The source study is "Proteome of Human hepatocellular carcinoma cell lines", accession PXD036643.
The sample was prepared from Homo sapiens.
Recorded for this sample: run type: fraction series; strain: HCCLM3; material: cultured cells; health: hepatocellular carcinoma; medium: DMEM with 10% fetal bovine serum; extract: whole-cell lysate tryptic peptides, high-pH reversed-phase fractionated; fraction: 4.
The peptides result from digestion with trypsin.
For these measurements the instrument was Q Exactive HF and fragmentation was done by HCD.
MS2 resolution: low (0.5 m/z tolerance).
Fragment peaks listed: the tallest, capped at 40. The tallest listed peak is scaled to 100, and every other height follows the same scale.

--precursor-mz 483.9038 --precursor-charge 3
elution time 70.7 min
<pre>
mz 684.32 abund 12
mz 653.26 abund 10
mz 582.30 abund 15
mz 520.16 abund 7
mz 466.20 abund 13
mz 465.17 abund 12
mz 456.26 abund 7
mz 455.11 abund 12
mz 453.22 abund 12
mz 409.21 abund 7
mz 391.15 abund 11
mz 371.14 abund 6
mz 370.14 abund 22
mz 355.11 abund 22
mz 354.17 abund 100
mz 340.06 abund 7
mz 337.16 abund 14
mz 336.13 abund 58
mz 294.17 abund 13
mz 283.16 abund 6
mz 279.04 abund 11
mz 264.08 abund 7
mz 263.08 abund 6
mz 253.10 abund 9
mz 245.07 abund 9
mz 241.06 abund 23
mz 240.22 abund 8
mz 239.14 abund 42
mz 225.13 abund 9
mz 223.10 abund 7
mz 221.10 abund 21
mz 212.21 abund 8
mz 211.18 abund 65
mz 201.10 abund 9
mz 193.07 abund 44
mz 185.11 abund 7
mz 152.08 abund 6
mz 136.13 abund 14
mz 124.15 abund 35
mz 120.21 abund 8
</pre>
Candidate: HSDLEALFQDFK
Match probability: 90%
Backbone bonds with an ion: 8 of 11
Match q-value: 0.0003
From protein: Bridge-like lipid transfer protein family member 3B (BLTP3B, A0JNW5)
Protein's organism: Homo sapiens
Measured neutral mass: 1448.690 Da
Residues the ladder does not order: H1-S2, F8-Q9, F11-K12
Labelled peaks: 582.30 is b5+; 294.17 is y2+; 453.22 is b4+; 684.32 is y5+; 391.15 is y3-H2O+; 653.26 is b6+; 225.13 is b2+; 120.21 is imm(F); 340.06 is b3+; 409.21 is y3+; 520.16 is y4-NH3+